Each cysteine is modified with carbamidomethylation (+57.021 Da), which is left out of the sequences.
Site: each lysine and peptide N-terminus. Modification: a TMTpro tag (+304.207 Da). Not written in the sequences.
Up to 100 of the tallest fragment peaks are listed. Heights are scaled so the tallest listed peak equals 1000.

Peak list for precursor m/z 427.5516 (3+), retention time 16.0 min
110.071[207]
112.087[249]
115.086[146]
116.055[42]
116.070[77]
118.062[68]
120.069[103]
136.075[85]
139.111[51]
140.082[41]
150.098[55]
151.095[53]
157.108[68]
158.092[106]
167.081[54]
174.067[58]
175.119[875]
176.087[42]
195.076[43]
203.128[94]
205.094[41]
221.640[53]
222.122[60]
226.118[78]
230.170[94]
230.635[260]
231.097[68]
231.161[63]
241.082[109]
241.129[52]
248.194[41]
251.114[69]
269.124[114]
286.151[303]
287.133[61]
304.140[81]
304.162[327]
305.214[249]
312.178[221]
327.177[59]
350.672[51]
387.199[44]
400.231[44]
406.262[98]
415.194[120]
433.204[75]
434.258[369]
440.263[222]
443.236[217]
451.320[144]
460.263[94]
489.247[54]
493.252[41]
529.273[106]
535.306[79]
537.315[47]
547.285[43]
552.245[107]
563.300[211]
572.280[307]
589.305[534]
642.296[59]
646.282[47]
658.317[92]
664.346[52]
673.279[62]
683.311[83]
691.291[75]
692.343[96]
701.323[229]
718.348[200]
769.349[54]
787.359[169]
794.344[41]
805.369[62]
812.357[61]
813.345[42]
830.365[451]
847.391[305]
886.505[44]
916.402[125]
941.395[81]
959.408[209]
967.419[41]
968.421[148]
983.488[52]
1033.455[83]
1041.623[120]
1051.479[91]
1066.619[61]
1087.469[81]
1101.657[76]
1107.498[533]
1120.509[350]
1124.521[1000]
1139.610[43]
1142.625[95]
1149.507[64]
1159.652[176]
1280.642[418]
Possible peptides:
#1 EEEERER - 99%
Chemical formula: C45[13C]7H86N14[15N]2O21
Calculated monoisotopic mass: 1279.6329 Da
Precursor error: +0.1 ppm
Share of listed intensity explained: 46%
Backbone bonds with an ion: 6 of 6
Peak assignments: [(112.087, "Imm-R-NH3"), (157.108, "y1-H2O"), (158.092, "y1-NH3"), (175.119, "y1"), (222.122, "y3-NH3++"), (230.635, "y3++"), (286.151, "y2-H2O"), (287.133, "y2-NH3"), (304.162, "y2"), (305.214, "tag ion"), (350.672, "y5-H2O++"), (406.262, "a1"), (415.194, "y6-H2O++"), (434.258, "b1"), (443.236, "y3-NH3"), (460.263, "y3"), (489.247, "b5++"), (535.306, "a2"), (563.300, "b2"), (572.280, "y4-NH3"), (589.305, "y4"), (664.346, "a3"), (692.343, "b3"), (701.323, "y5-NH3"), (718.348, "y5"), (830.365, "y6-NH3"), (847.391, "y6"), (1280.642, "parent")]

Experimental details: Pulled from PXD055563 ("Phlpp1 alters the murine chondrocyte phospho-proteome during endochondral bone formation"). The sample originates from Mus musculus. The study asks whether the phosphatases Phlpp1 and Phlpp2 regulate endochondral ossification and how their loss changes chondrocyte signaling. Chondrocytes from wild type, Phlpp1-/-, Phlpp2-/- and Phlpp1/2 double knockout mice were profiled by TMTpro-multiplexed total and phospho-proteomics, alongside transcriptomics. The sample: material: chondrocytes; extract: phosphopeptide enriched (Fe-NTA); fraction: 07. enzyme=trypsin. The data come from Orbitrap Fusion Lumos.